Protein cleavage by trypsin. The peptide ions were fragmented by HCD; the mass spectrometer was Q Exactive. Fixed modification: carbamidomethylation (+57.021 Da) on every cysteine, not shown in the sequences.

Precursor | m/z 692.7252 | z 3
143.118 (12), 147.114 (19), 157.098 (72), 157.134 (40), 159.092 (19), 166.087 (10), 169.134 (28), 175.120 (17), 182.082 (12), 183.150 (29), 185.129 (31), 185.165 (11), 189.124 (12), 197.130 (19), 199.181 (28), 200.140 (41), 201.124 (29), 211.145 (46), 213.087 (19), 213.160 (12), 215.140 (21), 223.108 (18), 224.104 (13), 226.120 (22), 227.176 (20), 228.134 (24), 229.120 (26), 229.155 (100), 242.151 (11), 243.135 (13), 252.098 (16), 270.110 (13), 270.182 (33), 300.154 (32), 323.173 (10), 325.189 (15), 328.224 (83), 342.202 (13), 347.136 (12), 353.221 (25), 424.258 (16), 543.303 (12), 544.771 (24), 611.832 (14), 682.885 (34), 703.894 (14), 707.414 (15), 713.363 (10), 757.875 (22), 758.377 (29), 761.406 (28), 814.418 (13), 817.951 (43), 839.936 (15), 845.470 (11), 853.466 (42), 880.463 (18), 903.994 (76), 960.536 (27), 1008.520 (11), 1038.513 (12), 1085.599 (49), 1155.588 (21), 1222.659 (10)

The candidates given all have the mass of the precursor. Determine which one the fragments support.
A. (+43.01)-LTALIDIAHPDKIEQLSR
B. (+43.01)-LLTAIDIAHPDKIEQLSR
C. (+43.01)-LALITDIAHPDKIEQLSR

B: (+43.01)-LLTAIDIAHPDKIEQLSR. How many b and y ions does each candidate match? 10 for A, 13 for B and 10 for C.

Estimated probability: 0.85
Annotated peaks: {"b1": 157.098, "y1": 175.120, "b2": 270.182, "internal AID": 300.154, "internal IDI": 342.202, "b3-H2O": 353.221, "b4-H2O": 424.258, "y9^2+": 543.303, "y10^2+": 611.832, "y12^2+": 703.894, "y13^2+": 761.406, "y14^2+": 817.951, "y15^2+": 853.466, "y16^2+": 903.994, "y17^2+": 960.536, "y9": 1085.599, "y10": 1222.659}